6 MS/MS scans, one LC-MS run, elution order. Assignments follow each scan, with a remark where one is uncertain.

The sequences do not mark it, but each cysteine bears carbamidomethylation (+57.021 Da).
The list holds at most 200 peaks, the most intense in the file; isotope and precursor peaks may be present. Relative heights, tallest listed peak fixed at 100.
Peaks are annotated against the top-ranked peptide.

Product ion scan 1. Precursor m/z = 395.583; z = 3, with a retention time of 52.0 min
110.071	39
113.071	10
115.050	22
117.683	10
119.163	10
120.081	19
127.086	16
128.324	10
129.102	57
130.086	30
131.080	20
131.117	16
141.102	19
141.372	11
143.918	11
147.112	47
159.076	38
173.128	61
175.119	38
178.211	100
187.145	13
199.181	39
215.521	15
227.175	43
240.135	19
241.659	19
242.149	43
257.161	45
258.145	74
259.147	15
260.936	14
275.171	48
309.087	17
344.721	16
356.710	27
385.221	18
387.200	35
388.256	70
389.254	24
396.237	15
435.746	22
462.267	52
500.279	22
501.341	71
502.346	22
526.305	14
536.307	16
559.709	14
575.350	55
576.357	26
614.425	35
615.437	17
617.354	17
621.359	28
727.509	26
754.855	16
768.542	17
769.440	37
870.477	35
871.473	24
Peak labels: y1 +K (147.112) | y2 +Q (275.171) | y3 +L (388.256) | y4 +L (501.341) | y5 +L (614.425) | y6 +L (727.509) | b2 +AS (159.076) | y1-H2O (129.102) | y1-NH3 (130.086) | y2-H2O (257.161) | y2-NH3 (258.145) | a2 (131.080) | internal SGK(gg) (387.200) | internal SGK(gg)L (500.279) | y2-NH3 isotope (259.147) | y4 isotope (502.346)
Best hit: ASGK(gg)LLLLQK
Estimated probability: 99%
PTMs: a diglycine remnant of ubiquitin on K4
Monoisotopic mass: 1183.7289 Da
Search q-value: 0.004

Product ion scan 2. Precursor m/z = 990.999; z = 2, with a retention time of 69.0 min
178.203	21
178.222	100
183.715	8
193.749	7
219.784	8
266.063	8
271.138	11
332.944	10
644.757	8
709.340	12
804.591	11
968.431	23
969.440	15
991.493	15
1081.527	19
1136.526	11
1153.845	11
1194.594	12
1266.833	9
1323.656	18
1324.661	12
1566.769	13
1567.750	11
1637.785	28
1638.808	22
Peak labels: y6 (709.340) | y9 +GAM (968.431) | y10 +L (1081.527) | y11 +L (1194.594) | y12 +E (1323.656) | y15 +GSV (1566.769) | y16 +A (1637.785) | y9 isotope (969.440) | y12 isotope (1324.661)
Best hit: TK(gg)AGSVELLGAMAYCAPK
Estimated probability: 90%
PTMs: a diglycine remnant of ubiquitin on K2
Monoisotopic mass: 1979.9809 Da
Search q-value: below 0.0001

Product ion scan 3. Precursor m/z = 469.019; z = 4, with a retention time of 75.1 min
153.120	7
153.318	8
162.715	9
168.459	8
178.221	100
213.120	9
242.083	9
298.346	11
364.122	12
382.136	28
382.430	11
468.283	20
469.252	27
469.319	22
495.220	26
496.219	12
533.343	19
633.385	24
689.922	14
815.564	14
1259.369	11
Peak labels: y8^2 (533.343) | y10^2 +AE (633.385) | y11^2 +L (689.922) | b3 +HDE (382.136) | b4 +L (495.220) | b3-H2O (364.122) | b4 isotope (496.219)
Best hit: HDELLAEHIK(gg)SLLIK
Estimated probability: 65%
Could also be: HDELLAEHIKSLLIK(gg) (prob. 25%)

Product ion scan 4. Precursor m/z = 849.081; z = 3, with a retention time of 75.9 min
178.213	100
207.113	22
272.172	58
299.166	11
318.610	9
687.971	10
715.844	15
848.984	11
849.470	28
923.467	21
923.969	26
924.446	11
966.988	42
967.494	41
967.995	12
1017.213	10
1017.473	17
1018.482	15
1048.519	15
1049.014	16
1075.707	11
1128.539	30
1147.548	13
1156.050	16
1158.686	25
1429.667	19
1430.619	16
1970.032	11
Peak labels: y8 (1158.686) | y15^2 (923.467) | y16^2 +S (966.988) | y17^2 +Y (1048.519) | y19^2 +TN (1156.050) | y19-NH3^2 (1147.548) | a2 (207.113) | y15^2 isotope (923.969) | y16^2 isotope (967.494) | y16^2 2nd isotope (967.995) | y17^2 isotope (1049.014)
Best hit: SFTNYSGGYSADHPVIK(gg)VFWR
Estimated probability: 90%
PTMs: a diglycine remnant of ubiquitin on K17
Monoisotopic mass: 2544.2186 Da
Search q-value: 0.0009

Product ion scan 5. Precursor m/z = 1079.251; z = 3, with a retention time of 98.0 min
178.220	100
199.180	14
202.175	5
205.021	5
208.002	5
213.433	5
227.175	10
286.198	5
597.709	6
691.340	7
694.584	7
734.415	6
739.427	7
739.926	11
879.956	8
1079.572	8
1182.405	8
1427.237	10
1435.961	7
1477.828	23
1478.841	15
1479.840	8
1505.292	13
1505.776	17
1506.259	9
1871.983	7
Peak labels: y11 (1477.828) | y11^2 (739.427) | y26^2 (1505.292) | b2 +LL (227.175) | b17^2 (879.956) | a2 (199.180) | y11^2 isotope (739.926) | y11 isotope (1478.841) | y11 2nd isotope (1479.840)
Best hit: LLGTSADVDIHHLASLDPEVYK(gg)NLLFLK
Estimated probability: 55%

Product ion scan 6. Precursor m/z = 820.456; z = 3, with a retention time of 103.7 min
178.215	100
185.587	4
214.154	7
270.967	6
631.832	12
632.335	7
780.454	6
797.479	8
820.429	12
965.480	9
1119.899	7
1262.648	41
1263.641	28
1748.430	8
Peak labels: y7 (965.480) | y10 +PSI (1262.648) | y10^2 (631.832) | b7 (797.479) | b7-NH3 (780.454) | a2 (214.154) | y10^2 isotope (632.335) | y10 isotope (1263.641)
Best hit: QIIISEIISSLPSIVNDK(gg)YGR
Estimated probability: 60%

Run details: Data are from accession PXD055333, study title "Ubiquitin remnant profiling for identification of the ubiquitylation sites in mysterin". Material from Homo sapiens was analysed. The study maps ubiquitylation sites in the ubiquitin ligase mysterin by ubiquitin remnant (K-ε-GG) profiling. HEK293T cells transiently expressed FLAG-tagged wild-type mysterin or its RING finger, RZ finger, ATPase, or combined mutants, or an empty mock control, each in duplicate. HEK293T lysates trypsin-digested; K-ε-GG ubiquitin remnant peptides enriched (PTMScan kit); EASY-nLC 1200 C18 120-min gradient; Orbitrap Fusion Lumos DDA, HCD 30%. The sample: strain: HEK293T; material: cells; genotype: mysterin RING finger mutant (H4014N) overexpression; extract: K-ε-GG ubiquitin remnant peptide enrichment. Peptides were generated by digestion with trypsin. Fragmentation by HCD; spectra measured on Orbitrap Fusion Lumos.